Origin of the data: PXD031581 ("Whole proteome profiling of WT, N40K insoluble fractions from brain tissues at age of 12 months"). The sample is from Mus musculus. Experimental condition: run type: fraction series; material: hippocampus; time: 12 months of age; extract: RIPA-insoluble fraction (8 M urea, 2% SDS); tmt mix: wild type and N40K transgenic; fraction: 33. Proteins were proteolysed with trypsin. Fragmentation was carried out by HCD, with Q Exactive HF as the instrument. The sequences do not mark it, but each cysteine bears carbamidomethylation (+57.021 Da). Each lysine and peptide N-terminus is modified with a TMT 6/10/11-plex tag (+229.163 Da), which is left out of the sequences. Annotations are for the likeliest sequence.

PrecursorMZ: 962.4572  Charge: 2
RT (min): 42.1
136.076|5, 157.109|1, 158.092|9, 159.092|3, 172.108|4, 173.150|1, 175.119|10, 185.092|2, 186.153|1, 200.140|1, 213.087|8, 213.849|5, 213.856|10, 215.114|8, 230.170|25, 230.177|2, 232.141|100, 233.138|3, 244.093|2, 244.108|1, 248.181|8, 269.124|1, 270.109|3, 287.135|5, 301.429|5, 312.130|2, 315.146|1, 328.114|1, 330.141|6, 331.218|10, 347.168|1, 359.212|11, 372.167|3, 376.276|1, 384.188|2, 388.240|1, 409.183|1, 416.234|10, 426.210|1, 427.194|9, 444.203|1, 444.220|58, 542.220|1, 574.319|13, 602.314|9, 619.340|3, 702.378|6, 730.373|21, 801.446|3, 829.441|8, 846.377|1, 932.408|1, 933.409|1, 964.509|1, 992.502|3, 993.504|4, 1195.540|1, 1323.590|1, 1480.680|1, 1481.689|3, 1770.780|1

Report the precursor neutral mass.
The value is 1922.900 Da, the product of (m/z − 1.00728) and 2.

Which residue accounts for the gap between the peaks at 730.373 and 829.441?
The gap equals 99.068 and corresponds to valine (V), which has a residue mass of 99.068.

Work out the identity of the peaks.
175.119: y1, 232.141: y2, 347.168: y3, 444.220: y4, 932.408: y9, 359.212: b1, 416.234: b2, 602.314: b3, 730.373: b4, 829.441: b5, 992.502: b6, 1480.680: b11, 157.109: y1-H2O, 158.092: y1-NH3, 215.114: y2-NH3, 330.141: y3-NH3, 426.210: y4-H2O, 427.194: y4-NH3, 542.220: y5-NH3, 331.218: a1, 388.240: a2, 574.319: a3, 702.378: a4, 801.446: a5, 964.509: a6, 185.092: int DP-CO, 213.087: int DP, 244.093: int QD, 244.108: int GW, 269.124: int SAQ-H2O, 270.109: int PDG, 287.135: int SAQ, 315.146: int WQ, 328.114: int DPD, 372.167: int GWQ, 136.076: Y immonium, 159.092: W immonium, 230.170: intact tag, 933.409: y9 M+1

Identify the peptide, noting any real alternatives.
EGWQVYSSAQDPDGR, probability 99%

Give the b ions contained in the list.
b1, b2, b3, b4, b5, b6 and b11.

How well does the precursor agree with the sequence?
We calculate m/z 962.4554, so the error is +1.9 ppm.